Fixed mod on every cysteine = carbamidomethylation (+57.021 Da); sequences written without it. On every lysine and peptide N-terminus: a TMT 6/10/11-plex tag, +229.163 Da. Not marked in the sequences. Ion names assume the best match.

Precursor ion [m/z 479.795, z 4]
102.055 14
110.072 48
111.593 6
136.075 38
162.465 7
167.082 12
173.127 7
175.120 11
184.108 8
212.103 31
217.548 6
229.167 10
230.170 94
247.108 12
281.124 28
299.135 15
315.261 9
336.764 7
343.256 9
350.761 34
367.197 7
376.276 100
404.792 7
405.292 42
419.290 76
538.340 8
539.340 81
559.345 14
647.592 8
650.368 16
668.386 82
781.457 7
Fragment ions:
376.276 y1
230.170 tag ion
668.386 y3
539.340 y2
419.290 b3^2+
110.072 immonium H
136.075 immonium Y
350.761 b2^2+
212.103 int PN
281.124 int PNS-18
650.368 y3-18
299.135 int PNS
102.055 immonium E
559.345 b6-18^2+
343.256 b1
315.261 a1
184.108 int PN-28
Possible sequences:
#1 IKHPNSIEYK (confidence 0.99)
PTMs: only the fixed ones | Calculated mass: 1915.1500 Da | Backbone bonds with an ion: 6 of 9 | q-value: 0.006 | Observed mass: 1915.151 Da | Stretches of unproven order: P4-I7

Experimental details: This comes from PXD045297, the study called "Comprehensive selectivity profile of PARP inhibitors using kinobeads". Sample from Homo sapiens. Sample conditions: material: lysate mix of HEK293, K-562, HepG2 cells and placenta; method: kinobeads pull-down, TMT labelled. Proteins were cut into peptides with trypsin.